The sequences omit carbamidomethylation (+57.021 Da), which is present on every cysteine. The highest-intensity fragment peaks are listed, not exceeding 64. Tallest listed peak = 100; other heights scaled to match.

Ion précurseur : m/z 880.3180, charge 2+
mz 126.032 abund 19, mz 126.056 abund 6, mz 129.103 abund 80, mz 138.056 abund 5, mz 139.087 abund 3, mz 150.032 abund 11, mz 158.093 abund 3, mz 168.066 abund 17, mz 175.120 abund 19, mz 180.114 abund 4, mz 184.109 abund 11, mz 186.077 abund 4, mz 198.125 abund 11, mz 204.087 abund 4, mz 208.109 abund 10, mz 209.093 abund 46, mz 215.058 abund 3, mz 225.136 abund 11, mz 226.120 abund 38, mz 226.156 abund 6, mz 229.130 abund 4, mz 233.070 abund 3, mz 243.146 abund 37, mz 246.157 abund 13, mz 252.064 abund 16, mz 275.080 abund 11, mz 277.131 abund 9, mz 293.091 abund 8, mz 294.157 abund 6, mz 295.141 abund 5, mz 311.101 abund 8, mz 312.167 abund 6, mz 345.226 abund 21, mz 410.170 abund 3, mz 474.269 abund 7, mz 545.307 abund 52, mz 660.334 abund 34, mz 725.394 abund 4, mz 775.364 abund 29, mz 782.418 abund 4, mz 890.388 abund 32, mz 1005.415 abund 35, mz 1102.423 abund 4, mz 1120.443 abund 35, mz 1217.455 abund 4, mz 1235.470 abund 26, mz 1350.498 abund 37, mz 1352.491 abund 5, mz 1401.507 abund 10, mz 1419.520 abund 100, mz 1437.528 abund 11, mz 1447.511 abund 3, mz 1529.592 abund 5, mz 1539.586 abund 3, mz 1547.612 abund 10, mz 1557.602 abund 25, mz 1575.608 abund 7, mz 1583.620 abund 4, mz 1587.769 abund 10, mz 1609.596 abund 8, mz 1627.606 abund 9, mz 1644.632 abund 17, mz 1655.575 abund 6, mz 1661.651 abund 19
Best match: NKS(ph)DDDDDDDAEVAR
Reliability: 99%
Elemental formula: C63H99N20O37P
Theoretical neutral mass: 1758.6218 Da
Explained intensity: 55%
Backbone bonds with an ion: 13 of 14
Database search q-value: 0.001
Source protein: DM2 domain-containing protein (A0A913Y104)
Position in protein: 56-70
Species: Exaiptasia diaphana
Order taken from the database: N1-K2
Peak labels:
mz 126.032 abund 19 unknown, mz 126.056 abund 6 unknown, mz 129.103 abund 80 unknown, mz 138.056 abund 5 unknown, mz 139.087 abund 3 unknown, mz 150.032 abund 11 unknown, mz 158.093 abund 3 y1-NH3, mz 168.066 abund 17 unknown, mz 175.120 abund 19 y1, mz 180.114 abund 4 unknown, mz 184.109 abund 11 unknown, mz 186.077 abund 4 unknown, mz 198.125 abund 11 unknown, mz 204.087 abund 4 unknown, mz 208.109 abund 10 unknown, mz 209.093 abund 46 unknown, mz 215.058 abund 3 unknown, mz 225.136 abund 11 b2-H2O, mz 226.120 abund 38 b2-NH3, mz 226.156 abund 6 unknown, mz 229.130 abund 4 y2-NH3, mz 233.070 abund 3 unknown, mz 243.146 abund 37 b2, mz 246.157 abund 13 y2, mz 252.064 abund 16 unknown, mz 275.080 abund 11 unknown, mz 277.131 abund 9 unknown, mz 293.091 abund 8 unknown, mz 294.157 abund 6 unknown, mz 295.141 abund 5 unknown, mz 311.101 abund 8 unknown, mz 312.167 abund 6 b3-H3PO4, mz 345.226 abund 21 y3, mz 410.170 abund 3 unknown, mz 474.269 abund 7 y4, mz 545.307 abund 52 y5, mz 660.334 abund 34 y6, mz 725.394 abund 4 unknown, mz 775.364 abund 29 y7, mz 782.418 abund 4 unknown, mz 890.388 abund 32 y8, mz 1005.415 abund 35 y9, mz 1102.423 abund 4 y10-H2O, mz 1120.443 abund 35 y10, mz 1217.455 abund 4 y11-H2O, mz 1235.470 abund 26 y11, mz 1350.498 abund 37 y12, mz 1352.491 abund 5 unknown, mz 1401.507 abund 10 unknown, mz 1419.520 abund 100 y13-H3PO4, mz 1437.528 abund 11 unknown, mz 1447.511 abund 3 unknown, mz 1529.592 abund 5 unknown, mz 1539.586 abund 3 unknown, mz 1547.612 abund 10 y14-H3PO4, mz 1557.602 abund 25 unknown, mz 1575.608 abund 7 unknown, mz 1583.620 abund 4 unknown, mz 1587.769 abund 10 unknown, mz 1609.596 abund 8 unknown, mz 1627.606 abund 9 unknown, mz 1644.632 abund 17 unknown, mz 1655.575 abund 6 unknown, mz 1661.651 abund 19 unknown

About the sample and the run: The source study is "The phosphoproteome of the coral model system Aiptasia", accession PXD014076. Source species: Exaiptasia diaphana. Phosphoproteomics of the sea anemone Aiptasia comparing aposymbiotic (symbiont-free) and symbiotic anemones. Experimental condition: material: whole anemones; extract: TiO2 phosphopeptide enrichment after high pH fractionation. Protease: trypsin. Peaks come from MaxQuant's processed lists, in which most multiply charged fragments are given as 1+.